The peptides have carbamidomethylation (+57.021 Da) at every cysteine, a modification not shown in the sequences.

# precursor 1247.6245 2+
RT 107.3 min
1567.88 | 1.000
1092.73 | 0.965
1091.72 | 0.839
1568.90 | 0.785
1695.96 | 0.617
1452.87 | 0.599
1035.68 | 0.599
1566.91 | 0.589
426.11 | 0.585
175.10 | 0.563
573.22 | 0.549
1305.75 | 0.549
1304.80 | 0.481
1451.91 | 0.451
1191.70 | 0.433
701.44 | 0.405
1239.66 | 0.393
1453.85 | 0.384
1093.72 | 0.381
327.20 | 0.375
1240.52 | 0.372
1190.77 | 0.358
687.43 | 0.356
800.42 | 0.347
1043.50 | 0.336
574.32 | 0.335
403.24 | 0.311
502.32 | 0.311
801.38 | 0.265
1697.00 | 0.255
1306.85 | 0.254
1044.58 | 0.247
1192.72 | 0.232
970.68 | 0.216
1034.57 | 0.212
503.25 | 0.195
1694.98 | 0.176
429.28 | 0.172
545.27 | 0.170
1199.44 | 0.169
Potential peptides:
1. [Formyl]-APNDFNLKDFNVGGYIQAVLDR | 85%
PTMs: formylation on the N-terminus
Molecular formula: C112H168N30O35
Monoisotopic mass: 2493.2288 Da
Precursor mass error: +2.2 ppm
Explained intensity: 49%
Bond coverage: 14 of 21
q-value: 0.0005
Stretches of unproven order: A1-N3, F5-N6, G14-I16, Q17-A18, L20-D21
Ion assignments: y1+ = 175.10, y3+ = 403.24, b4+ = 426.11, y4+ = 502.32, a5+ = 545.27, b5+ or y5+ = 573.22, b6+ = 687.43, y6+ = 701.44, b7+ = 800.42, y9+ = 1034.57, b9+ = 1043.50, b9+ isotope = 1044.58, y10+ = 1091.72, y19++ = 1092.73, y11+ = 1190.77, y12+ = 1304.80, y13+ = 1451.91, y14+ = 1566.91, y15+ = 1694.98

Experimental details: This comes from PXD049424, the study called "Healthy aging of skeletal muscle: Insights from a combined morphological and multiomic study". The specimen is from Homo sapiens. Sample conditions: material: skeletal muscle biopsy; clinical group: healthy (no neuromuscular disorder); extract: whole tissue protein lysate, tryptic digest. For digestion, trypsin was used. Fragment spectra were generated by HCD and measured on Orbitrap Fusion Lumos. MS2 resolution: low (0.5 m/z tolerance).